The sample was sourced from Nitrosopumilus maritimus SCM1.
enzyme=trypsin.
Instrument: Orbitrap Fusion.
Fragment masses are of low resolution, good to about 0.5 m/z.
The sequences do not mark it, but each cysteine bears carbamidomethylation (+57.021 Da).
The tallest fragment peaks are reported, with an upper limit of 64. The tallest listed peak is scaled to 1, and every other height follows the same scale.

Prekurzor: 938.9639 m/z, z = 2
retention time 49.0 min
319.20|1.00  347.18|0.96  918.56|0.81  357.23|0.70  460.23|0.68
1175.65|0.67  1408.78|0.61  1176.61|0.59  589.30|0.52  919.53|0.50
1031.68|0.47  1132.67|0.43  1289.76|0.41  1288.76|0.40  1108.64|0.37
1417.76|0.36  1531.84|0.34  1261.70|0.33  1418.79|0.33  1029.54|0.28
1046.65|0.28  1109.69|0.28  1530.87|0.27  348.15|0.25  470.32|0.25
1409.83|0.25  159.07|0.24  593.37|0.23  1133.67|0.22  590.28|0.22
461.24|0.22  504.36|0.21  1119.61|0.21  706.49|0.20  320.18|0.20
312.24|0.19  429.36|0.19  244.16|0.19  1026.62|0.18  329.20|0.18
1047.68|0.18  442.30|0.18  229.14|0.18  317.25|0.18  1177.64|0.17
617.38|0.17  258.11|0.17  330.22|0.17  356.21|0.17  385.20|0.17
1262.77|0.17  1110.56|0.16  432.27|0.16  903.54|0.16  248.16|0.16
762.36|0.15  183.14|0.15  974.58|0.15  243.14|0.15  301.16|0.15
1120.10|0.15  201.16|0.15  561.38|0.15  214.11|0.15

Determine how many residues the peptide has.
15 residues.

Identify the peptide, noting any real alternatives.
CWLEIEQPDIFEGIK - 99%

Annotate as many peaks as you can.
{"159.07": "W immonium", "243.14": "y2-NH3", "317.25": "y3", "319.20": "a2", "329.20": "b2-H2O", "347.18": "b2", "429.36": "y4-NH3", "432.27": "a3", "442.30": "b3-H2O", "460.23": "b3", "461.24": "b3 isotope", "561.38": "a4", "589.30": "b4", "590.28": "b4 isotope", "593.37": "y5", "706.49": "y6", "918.56": "y8", "919.53": "y8 isotope", "1029.54": "y9-NH3", "1046.65": "y9", "1047.68": "y9 isotope", "1175.65": "y10", "1176.61": "y10 isotope", "1288.76": "y11", "1417.76": "y12", "1418.79": "y12 isotope", "1530.87": "y13"}

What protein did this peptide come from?
Cobalamin (Vitamin B12) biosynthesis CbiX protein (Nmar_0081, A9A120), residues 166 to 180.

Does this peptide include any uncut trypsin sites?
It has none.

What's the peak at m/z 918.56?
m/z 918.56 represents y8, namely the last 8 residues (PDIFEGIK), charge 1+.

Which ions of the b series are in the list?
b2, b3 and b4.